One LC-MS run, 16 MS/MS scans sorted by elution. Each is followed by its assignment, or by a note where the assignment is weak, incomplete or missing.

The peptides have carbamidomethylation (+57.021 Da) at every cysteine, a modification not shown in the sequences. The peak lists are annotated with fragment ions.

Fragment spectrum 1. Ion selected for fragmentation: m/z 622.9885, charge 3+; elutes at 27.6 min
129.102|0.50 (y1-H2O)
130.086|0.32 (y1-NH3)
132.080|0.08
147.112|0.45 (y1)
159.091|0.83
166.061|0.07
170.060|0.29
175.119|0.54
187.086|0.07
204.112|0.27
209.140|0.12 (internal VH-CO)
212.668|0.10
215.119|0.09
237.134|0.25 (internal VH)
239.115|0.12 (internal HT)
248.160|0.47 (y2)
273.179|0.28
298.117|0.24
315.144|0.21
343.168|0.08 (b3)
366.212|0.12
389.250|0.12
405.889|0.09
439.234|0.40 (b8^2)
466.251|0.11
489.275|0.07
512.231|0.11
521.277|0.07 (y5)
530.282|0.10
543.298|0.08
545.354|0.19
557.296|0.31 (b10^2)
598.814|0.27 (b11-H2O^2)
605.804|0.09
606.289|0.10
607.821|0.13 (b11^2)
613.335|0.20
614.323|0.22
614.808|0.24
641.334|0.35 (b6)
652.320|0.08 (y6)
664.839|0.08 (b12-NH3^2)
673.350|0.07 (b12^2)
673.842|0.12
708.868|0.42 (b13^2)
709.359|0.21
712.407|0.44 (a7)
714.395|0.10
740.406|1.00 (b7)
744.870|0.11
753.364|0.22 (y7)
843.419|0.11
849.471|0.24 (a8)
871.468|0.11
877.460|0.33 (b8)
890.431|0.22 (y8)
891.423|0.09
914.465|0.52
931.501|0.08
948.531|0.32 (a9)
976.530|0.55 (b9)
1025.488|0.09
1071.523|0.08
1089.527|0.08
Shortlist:
1. ARDNALVHVHTMAAMTK picked at isotope +1: very high
Theoretical neutral mass: 1864.9400 Da
Bonds covered: 11 of 16
Order not shown by the fragments: A1-D3, N4-L6, A14-M15

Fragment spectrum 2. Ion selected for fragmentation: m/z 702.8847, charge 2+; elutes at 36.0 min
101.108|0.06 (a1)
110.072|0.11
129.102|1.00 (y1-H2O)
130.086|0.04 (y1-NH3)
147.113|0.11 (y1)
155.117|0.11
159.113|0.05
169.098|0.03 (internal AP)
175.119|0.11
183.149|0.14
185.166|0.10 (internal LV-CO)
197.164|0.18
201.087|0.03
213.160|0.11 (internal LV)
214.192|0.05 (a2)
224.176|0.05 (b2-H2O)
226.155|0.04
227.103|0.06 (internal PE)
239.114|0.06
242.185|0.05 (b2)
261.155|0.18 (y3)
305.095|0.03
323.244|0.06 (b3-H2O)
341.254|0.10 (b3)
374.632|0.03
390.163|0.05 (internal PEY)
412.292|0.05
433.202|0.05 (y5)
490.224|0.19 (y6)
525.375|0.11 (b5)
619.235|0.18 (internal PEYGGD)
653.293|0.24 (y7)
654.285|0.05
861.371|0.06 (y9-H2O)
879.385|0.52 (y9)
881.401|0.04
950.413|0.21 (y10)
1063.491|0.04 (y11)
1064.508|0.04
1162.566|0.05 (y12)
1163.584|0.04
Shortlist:
1. KLVLAPEYGGDGGK picked at isotope +1: very high
Theoretical neutral mass: 1402.7456 Da
Bonds covered: 9 of 13
Order not shown by the fragments: K1-L2, P6-E7, G10-D11

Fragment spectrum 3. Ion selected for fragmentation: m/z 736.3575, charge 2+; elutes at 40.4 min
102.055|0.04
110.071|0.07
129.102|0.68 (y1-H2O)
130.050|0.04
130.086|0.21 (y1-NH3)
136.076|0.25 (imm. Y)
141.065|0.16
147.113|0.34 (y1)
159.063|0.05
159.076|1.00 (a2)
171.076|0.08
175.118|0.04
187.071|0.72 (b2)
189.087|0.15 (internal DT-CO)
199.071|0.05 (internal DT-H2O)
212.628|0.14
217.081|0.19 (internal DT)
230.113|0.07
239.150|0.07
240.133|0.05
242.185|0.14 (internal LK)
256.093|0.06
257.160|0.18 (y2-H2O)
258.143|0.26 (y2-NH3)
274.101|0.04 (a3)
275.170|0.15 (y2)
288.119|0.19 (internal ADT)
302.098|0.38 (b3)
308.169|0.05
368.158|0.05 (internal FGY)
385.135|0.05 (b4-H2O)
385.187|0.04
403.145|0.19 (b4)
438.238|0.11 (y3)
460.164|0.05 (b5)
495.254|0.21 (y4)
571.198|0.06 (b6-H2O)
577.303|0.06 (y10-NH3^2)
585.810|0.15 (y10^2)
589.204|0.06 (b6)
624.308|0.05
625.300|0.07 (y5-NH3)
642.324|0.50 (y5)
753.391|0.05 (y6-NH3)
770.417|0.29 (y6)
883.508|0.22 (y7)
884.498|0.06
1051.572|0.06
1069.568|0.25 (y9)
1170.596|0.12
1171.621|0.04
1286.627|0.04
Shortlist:
1. DADTGT(fo)LKFGYQK: high
Theoretical neutral mass: 1470.6991 Da
Precursor mass error: +0.9 ppm
Bonds covered: 11 of 12
Order not shown by the fragments: D1-A2

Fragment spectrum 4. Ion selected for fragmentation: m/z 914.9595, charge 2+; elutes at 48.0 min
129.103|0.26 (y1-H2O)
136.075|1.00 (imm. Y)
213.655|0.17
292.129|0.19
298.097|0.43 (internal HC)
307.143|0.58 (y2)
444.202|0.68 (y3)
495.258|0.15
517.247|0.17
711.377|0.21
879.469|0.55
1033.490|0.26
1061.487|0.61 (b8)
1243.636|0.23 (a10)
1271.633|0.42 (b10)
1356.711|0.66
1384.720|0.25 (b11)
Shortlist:
1. QRYWGCPIPIIHCK picked at isotope +1: high
Theoretical neutral mass: 1826.9073 Da
Bonds covered: 4 of 13
Order not shown by the fragments: Q1-I8, P9-I10, C13-K14

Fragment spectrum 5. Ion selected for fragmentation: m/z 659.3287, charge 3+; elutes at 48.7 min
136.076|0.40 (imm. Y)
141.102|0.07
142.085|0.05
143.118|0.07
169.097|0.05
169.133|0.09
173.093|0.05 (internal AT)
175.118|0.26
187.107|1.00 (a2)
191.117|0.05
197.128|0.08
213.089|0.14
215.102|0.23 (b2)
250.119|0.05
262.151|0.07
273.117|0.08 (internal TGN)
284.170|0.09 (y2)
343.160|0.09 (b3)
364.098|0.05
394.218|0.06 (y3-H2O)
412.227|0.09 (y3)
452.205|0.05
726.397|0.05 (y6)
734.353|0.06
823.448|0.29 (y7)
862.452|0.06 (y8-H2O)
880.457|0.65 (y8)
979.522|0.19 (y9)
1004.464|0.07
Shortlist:
1. DVQFATGNYVGPSNIQHK picked at isotope +1: high
Theoretical neutral mass: 1973.9595 Da
Bonds covered: 8 of 17
Order not shown by the fragments: D1-V2, F4-Y9, S13-I15, H17-K18

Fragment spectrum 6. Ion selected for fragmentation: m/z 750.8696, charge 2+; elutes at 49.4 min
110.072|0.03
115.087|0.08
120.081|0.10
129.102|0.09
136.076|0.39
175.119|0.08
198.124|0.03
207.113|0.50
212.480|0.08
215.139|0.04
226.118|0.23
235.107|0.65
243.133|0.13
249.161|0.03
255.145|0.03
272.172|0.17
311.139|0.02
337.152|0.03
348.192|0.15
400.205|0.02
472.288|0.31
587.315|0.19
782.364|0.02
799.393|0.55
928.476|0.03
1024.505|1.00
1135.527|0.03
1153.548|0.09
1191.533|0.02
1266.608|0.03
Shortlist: unknown

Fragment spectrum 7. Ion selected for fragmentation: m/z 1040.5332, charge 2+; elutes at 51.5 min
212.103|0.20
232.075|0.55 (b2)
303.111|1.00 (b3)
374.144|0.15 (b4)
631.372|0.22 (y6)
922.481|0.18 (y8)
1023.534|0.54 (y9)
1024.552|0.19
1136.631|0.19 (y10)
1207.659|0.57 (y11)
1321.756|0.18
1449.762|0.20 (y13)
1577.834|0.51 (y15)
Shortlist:
1. ACAAQGAEIALTYQGDALKK picked at isotope +1: high
Theoretical neutral mass: 2078.0466 Da
Bonds covered: 10 of 19
Order not shown by the fragments: A1-C2, G6-A7, E8-I9, Y13-Q14, G15-K20

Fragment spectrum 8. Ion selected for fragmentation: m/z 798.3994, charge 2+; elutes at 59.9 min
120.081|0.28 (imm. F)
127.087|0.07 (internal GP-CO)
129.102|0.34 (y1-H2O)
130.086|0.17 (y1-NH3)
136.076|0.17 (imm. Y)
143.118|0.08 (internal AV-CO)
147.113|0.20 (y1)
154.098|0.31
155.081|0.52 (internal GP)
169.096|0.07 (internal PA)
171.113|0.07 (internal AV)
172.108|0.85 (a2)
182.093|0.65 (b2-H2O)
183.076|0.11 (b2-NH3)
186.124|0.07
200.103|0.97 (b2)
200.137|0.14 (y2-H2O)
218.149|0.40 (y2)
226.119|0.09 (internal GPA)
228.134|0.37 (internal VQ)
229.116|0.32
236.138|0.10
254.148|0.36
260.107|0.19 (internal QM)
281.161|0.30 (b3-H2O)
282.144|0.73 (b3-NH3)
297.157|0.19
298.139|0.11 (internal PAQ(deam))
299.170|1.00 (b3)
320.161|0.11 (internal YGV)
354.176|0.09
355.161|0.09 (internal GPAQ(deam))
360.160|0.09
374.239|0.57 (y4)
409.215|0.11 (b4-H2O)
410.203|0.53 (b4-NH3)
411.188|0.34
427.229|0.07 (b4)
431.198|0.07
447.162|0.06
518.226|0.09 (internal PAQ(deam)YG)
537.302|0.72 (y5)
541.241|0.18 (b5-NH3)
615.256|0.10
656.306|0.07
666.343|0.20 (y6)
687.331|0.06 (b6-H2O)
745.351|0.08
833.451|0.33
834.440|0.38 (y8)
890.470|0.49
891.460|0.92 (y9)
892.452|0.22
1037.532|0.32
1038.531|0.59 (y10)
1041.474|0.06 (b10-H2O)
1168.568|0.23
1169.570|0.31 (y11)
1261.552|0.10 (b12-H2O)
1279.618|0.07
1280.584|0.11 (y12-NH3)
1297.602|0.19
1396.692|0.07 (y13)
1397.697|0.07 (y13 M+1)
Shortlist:
1. QAVQMFGPAQ(deam)YGVAK: very high
Theoretical neutral mass: 1594.7814 Da
Precursor mass error: +1.8 ppm
Bonds covered: 11 of 14
Order not shown by the fragments: Q1-A2, P8-A9, G12-V13

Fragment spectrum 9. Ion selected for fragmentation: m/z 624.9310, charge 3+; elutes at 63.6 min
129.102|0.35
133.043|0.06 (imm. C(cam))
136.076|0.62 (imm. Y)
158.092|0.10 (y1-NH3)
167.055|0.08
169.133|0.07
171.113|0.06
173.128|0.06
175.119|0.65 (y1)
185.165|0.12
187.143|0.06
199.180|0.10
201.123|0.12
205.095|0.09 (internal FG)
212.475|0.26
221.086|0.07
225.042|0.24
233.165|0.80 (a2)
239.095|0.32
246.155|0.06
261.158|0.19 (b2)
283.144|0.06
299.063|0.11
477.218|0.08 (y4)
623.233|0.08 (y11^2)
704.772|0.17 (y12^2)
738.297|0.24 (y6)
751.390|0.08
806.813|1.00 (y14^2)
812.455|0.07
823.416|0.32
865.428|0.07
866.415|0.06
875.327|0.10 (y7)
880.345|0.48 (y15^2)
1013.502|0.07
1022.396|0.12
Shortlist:
1. IFGFYNAGQDCTAACR plus a sodium ion in place of a proton (+21.982 Da), site not determined: high

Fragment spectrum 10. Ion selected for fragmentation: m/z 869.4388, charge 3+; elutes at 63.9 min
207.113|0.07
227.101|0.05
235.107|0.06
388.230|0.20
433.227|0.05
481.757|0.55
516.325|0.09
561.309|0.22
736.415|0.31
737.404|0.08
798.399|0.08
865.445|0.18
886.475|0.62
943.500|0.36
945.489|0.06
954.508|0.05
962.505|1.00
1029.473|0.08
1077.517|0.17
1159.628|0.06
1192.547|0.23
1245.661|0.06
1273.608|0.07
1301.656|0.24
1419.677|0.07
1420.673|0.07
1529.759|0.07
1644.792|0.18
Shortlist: not identified

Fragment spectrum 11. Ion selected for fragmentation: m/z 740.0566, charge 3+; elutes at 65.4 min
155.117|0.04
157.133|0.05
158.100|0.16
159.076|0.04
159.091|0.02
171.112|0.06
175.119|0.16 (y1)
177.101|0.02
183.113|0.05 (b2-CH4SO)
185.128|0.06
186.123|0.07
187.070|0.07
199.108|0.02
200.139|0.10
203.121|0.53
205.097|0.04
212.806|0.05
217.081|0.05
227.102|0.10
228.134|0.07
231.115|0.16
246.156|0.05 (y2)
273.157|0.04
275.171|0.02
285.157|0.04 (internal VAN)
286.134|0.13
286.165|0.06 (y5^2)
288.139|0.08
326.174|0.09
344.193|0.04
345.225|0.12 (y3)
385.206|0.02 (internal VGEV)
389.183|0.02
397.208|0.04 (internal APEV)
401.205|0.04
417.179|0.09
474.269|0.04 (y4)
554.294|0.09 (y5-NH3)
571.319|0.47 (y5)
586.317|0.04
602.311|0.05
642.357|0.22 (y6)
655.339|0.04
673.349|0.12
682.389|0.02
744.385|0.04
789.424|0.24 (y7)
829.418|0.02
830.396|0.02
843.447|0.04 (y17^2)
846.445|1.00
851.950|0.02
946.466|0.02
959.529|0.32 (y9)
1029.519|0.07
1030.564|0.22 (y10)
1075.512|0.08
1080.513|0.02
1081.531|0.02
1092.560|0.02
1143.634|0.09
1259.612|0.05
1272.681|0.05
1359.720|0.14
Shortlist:
1. M(ox)VGEVANQTAGLAVAFAPEVAR picked at isotope +1: high
Theoretical neutral mass: 2216.1260 Da
Bonds covered: 10 of 21
Order not shown by the fragments: M1-V5, A6-L12, V14-A15

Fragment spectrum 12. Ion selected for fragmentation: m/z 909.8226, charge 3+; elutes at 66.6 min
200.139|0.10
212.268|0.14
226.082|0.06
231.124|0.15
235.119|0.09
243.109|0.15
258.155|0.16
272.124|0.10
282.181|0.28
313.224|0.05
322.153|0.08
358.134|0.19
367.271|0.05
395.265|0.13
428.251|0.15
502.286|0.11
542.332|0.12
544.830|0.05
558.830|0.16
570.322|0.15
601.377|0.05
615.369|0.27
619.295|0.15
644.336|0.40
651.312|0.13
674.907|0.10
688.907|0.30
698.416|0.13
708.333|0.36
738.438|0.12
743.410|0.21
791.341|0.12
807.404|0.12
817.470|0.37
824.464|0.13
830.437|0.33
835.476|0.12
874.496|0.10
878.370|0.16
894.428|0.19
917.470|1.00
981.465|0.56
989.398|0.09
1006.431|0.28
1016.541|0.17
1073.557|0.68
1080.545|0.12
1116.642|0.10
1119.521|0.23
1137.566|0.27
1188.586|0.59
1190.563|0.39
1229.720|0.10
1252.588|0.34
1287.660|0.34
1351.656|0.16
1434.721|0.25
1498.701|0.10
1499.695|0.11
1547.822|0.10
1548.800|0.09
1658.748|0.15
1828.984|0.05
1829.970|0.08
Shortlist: no peptide assigned

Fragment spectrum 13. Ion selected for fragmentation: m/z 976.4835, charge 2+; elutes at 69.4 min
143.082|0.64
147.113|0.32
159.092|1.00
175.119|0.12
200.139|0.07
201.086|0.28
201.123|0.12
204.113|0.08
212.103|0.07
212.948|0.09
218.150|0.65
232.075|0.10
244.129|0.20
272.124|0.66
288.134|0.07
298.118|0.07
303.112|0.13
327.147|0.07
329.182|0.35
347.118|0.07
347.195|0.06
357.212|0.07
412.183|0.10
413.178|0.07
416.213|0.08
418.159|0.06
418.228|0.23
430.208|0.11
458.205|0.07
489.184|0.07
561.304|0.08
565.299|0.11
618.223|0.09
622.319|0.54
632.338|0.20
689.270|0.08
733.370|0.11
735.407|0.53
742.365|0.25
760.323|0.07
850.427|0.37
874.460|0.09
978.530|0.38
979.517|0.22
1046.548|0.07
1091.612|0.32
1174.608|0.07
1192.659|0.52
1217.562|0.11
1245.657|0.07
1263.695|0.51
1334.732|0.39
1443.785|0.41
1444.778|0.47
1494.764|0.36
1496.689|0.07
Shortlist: unknown

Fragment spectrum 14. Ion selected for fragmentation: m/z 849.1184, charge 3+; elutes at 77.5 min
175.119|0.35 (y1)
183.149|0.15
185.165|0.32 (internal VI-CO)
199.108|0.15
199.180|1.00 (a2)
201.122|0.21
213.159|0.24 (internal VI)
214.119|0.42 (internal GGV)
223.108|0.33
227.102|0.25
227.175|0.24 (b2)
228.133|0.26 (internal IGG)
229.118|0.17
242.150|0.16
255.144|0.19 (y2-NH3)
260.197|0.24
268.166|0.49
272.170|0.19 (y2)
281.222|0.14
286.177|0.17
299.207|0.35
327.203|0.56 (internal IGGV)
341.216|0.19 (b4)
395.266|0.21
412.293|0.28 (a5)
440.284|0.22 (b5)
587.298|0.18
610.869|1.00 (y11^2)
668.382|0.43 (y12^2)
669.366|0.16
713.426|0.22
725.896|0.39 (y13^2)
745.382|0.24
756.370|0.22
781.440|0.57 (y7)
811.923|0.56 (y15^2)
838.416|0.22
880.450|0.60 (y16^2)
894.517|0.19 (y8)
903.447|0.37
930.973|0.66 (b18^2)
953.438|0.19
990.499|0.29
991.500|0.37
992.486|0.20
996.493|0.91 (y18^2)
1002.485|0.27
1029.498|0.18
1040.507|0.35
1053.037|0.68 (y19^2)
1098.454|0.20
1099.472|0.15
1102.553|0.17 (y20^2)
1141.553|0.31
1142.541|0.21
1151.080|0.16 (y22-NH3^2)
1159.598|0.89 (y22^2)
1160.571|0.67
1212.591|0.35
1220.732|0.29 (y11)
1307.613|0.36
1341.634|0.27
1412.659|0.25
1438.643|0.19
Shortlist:
1. LIGGVIMTHGDDDGLRLPPMIAPR picked at isotope +1: very high
Theoretical neutral mass: 2543.3352 Da
Bonds covered: 14 of 23
Order not shown by the fragments: M7-T8, G10-D11, G14-R16, P19-A22

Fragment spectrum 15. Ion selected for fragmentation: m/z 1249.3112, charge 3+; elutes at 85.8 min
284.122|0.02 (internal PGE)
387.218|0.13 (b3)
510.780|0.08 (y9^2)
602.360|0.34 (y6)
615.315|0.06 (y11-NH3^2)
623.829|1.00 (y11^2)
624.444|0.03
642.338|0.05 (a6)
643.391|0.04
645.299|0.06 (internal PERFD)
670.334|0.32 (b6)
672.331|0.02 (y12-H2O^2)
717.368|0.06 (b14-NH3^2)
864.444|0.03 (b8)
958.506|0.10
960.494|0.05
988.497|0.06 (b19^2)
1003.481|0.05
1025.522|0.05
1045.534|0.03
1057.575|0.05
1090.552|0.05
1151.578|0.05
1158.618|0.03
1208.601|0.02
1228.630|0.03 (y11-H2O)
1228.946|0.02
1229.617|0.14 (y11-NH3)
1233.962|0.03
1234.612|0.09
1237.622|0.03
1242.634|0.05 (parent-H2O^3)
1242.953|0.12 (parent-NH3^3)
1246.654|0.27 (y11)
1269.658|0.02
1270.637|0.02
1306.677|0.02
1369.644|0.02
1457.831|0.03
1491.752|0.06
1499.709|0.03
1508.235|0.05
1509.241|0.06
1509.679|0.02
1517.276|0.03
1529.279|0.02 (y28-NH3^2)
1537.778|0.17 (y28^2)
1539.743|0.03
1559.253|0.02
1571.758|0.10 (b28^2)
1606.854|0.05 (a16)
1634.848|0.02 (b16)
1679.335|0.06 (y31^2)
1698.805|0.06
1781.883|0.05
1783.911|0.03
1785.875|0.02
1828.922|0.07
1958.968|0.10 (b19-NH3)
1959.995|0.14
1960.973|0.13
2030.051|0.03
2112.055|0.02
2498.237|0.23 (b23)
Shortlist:
1. VMRPGEPPTIEAATALFHGLFFDPERFDLSAVGR picked at isotope +2: low

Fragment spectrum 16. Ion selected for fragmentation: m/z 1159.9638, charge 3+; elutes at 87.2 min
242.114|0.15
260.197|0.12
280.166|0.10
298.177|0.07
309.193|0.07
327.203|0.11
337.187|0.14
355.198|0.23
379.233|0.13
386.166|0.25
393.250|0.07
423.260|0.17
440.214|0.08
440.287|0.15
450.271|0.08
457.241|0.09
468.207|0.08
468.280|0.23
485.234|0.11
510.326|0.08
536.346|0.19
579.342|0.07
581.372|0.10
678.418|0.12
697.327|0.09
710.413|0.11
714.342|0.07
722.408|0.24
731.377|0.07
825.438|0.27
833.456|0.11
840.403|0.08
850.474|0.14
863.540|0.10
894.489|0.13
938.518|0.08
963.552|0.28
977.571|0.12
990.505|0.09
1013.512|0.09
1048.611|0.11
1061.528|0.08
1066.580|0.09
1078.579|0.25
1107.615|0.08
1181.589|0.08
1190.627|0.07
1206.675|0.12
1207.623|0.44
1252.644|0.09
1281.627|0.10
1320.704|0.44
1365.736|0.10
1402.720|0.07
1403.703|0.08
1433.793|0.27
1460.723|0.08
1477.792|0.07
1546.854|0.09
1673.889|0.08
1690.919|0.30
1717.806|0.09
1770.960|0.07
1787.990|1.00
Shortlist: no reliable match

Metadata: This sample is of Hyphomicrobium sp. MC8b origin. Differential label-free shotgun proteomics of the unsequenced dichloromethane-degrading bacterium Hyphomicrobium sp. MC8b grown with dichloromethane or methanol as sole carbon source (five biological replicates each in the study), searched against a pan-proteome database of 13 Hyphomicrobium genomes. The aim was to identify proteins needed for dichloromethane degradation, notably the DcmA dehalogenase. Conditions of this sample: strain: MC8b; material: cells; medium: mineral minimal medium; time: exponential phase; genome: PRJEB40967. Protease: trypsin. Recorded on Q Exactive HF.